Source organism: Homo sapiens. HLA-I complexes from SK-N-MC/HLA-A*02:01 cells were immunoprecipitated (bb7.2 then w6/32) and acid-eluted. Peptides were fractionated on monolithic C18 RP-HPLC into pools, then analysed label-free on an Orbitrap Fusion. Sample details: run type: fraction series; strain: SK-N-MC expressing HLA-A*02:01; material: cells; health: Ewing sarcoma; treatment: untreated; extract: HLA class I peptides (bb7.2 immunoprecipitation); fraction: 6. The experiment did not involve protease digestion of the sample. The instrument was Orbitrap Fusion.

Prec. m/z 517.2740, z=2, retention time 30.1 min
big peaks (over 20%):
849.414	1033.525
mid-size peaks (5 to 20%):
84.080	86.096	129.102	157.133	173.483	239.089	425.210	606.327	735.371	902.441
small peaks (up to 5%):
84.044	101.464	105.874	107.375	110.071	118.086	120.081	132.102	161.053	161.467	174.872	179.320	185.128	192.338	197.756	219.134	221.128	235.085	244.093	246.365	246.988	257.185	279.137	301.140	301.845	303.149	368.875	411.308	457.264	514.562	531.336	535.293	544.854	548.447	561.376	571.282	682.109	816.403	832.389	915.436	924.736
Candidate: ALNEAKQM(+15.99)I 0.99
Elemental formula: C43H76N12O15S
Monoisotopic mass: 1032.5274 Da
Intensity explained: 32%
Organism: Homo sapiens
Order not shown by the fragments: A1-L2, K6-Q7
Ions assigned: y_7+ at 849.414, imm(L/I) at 86.096, a_2+ at 157.133, b_8+ at 902.441, imm(K-NH3) at 84.080, y_5+ at 606.327, y_6+ at 735.371, y_7++ at 425.210, b_2+ at 185.128, y_4+ at 535.293, y_7-NH3+ at 832.389, y_2+ at 279.137, imm(E-H2O) at 84.044, y_1+ at 132.102